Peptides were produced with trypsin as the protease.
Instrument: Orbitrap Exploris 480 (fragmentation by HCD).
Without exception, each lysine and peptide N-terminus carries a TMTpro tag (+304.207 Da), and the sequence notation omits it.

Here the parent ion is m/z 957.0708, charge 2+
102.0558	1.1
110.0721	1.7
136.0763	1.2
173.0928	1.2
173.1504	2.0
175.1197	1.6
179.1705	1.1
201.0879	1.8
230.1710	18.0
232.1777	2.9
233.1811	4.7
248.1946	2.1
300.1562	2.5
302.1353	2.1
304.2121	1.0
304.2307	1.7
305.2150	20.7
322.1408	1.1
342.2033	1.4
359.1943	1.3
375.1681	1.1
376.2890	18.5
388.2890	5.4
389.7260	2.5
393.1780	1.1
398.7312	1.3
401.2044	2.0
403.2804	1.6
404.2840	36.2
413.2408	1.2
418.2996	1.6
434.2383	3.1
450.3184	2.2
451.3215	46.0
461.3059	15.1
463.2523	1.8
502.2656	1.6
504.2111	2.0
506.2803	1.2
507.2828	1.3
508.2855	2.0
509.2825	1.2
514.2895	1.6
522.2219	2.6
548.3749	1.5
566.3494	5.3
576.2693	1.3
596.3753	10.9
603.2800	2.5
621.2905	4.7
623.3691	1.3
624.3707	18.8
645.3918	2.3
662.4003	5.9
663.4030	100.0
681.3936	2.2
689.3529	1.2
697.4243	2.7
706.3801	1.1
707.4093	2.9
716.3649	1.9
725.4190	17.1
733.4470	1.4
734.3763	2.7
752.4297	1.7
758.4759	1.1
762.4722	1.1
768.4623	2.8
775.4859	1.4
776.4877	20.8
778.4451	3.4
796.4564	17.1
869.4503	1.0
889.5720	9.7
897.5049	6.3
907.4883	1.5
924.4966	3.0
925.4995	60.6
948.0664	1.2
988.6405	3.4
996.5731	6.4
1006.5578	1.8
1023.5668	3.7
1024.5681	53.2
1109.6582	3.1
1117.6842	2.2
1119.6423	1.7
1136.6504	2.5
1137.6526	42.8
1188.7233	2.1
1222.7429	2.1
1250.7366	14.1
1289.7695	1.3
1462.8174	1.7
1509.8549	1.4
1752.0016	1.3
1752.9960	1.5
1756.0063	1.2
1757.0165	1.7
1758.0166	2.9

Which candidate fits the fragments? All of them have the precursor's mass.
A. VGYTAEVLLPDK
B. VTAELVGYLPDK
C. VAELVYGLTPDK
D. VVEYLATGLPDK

Answer: A, VGYTAEVLLPDK.

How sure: firm
What each peak is: y1 (451.3215) | y2 (566.3494) | y3 (663.4030) | y4 (776.4877) | y5 (889.5720) | y6 (988.6405) | y7 (1117.6842) | y8 (1188.7233) | y9 (1289.7695) | y9++ (645.3918) | y11 (1509.8549) | b1 (404.2840) | b2 (461.3059) | b3 (624.3707) | b4 (725.4190) | b5 (796.4564) | b6 (925.4995) | b7 (1024.5681) | b8 (1137.6526) | b9 (1250.7366) | b11 (1462.8174) | y4-H2O (758.4759) | b4-H2O (707.4093) | b5-H2O (778.4451) | b6-H2O (907.4883) | b7-H2O (1006.5578) | b8-H2O (1119.6423) | a1 (376.2890) | a3 (596.3753) | a4 (697.4243) | a5 (768.4623) | a6 (897.5049) | a7 (996.5731) | a8 (1109.6582) | a9 (1222.7429) | p-H2O++ (948.0664) | internal-TA (173.0928) | internal-AE (201.0879) | internal-AEV (300.1562) | internal-TAE (302.1353) | internal-GYT (322.1408) | internal-EVL (342.2033) | internal-GYTA (393.1780) | internal-TAEV (401.2044) | internal-AEVL (413.2408) | imm(E) (102.0558) | imm(Y) (136.0763) | tag ion (305.2150)